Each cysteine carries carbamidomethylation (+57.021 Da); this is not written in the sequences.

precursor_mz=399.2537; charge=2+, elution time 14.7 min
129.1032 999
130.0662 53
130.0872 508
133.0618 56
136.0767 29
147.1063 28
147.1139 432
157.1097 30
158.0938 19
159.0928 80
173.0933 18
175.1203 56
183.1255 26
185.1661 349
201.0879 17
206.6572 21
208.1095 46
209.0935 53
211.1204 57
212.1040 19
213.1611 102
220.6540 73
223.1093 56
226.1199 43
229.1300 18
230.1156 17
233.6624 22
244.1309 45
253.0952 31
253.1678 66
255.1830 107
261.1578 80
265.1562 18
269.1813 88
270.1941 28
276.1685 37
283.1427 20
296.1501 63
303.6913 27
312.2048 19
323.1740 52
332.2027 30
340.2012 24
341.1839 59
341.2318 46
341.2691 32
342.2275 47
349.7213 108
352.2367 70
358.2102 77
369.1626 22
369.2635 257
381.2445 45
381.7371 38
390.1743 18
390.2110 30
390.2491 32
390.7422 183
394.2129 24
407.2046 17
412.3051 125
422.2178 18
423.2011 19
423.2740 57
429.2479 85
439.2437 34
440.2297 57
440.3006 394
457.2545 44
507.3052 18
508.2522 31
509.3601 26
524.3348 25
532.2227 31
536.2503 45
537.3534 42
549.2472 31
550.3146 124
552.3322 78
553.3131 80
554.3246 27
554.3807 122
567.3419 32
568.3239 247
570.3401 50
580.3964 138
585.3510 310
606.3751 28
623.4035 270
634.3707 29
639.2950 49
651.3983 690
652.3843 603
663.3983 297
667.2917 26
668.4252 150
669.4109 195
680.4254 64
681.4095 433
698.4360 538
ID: VLRAPNK - almost certain
Modified residues: none
Molecular formula: C35H64N12O9
Calculated monoisotopic mass: 796.4919 Da
Precursor mass error: +1.2 ppm
Share of listed intensity explained: 64%
Backbone bonds with an ion: 6 of 6
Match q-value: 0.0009
Protein: 60S ribosomal protein L4 (LOC113508986, A0A7E5X5U8)
Location: 304-310
Species: Trichoplusia ni
Stretches of unproven order: none
Peak labels:
147.1139,y1
261.1578,y2
358.2102,y3
429.2479,y4
585.3510,y5
698.4360,y6
349.7213,y6++
213.1611,b2
369.2635,b3
440.3006,b4
220.6540,b4++
537.3534,b5
269.1813,b5++
651.3983,b6
129.1032,y1-H2O
130.0872,y1-NH3
244.1309,y2-NH3
340.2012,y3-H2O
341.1839,y3-NH3
568.3239,y5-NH3
681.4095,y6-NH3
352.2367,b3-NH3
423.2740,b4-NH3
634.3707,b6-NH3
185.1661,a2
341.2691,a3
412.3051,a4
509.3601,a5
623.4035,a6
390.2491,prec-H2O++
390.7422,prec-NH3++
212.1040,int(PN)
270.1941,int(LR)
283.1427,int(APN)
341.2318,int(LRA)
439.2437,int(RAPN)

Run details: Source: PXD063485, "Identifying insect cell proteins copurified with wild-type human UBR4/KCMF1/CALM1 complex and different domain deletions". The material is from Trichoplusia ni. The sample: strain: High Five cells; material: purified recombinant human UBR4/KCMF1/CALM1 complex with copurified insect proteins; extract: HisTrap affinity and size-exclusion purification. Proteins were proteolysed with trypsin. The measurements used Orbitrap Exploris 480 as the mass spectrometer and HCD for fragmentation.